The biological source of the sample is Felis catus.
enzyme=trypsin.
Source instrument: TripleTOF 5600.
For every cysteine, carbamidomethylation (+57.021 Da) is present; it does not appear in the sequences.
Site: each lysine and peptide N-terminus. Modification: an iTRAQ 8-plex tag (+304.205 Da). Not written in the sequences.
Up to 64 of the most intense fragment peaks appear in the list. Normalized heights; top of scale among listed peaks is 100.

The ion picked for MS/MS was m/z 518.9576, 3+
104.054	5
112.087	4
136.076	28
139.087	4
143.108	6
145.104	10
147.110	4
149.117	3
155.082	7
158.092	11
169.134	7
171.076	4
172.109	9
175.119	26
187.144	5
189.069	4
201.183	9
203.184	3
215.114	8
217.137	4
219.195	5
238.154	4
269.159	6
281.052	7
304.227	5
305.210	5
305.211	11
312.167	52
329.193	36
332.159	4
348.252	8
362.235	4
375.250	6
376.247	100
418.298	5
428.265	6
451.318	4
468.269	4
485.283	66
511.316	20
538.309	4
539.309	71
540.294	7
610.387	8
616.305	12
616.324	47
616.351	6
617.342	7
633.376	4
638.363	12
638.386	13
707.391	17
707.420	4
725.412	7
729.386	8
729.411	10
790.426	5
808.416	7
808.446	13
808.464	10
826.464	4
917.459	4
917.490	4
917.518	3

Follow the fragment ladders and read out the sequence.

The 3+ precursor ion, m/z 518.9576, has neutral mass 1553.851 Da.

y series | from C-terminus | start H2O + H+ (19.018):
y1 175.119: +156.101 = R
y3 329.193: +154.074 = a gap, perhaps G + P
y4 428.265: +99.072 = V
y5 485.283: +57.018 = G
y6 616.324: +131.041 = M
y7 729.411: +113.087 = L/I
y9 917.490: +188.079 = a gap, perhaps G + M, or S + T
Taking the last y ion from MH+ leaves 637.37 = a gap, perhaps F + W, after taking off the terminal +304.21

b series from the N-terminal end, starting value H+ (1.007):
b1 376.247: +375.240 = A with the terminal +304.21
b2 539.309: +163.062 = Y
b3 638.386: +99.077 = V
b4 725.412: +87.026 = S
b5 826.464: +101.052 = T

These steps get as far as AYVSTLMGV[gap 154.074]R, leaving the gaps open. Each L may be isoleucine.

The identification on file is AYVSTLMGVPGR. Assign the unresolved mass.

PG accounts for the 154.074 gap (calc. 154.074).
Its calculated mass is 1553.854 Da, and the precursor gives 1553.851.

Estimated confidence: almost certain
Assigned peaks:
mz,ion
175.119,y1
329.193,y3
428.265,y4
485.283,y5
616.324,y6
729.411,y7
917.490,y9
376.247,b1
539.309,b2
638.386,b3
725.412,b4
826.464,b5
158.092,y1-NH3
215.114,y2-NH3
312.167,y3-NH3
707.391,b4-H2O
808.446,b5-H2O
348.252,a1
511.316,a2
610.387,a3
155.082,internal-PG
189.069,internal-MG
104.054,imm(M)
112.087,imm(R-NH3)
136.076,imm(Y)
305.211,whole tag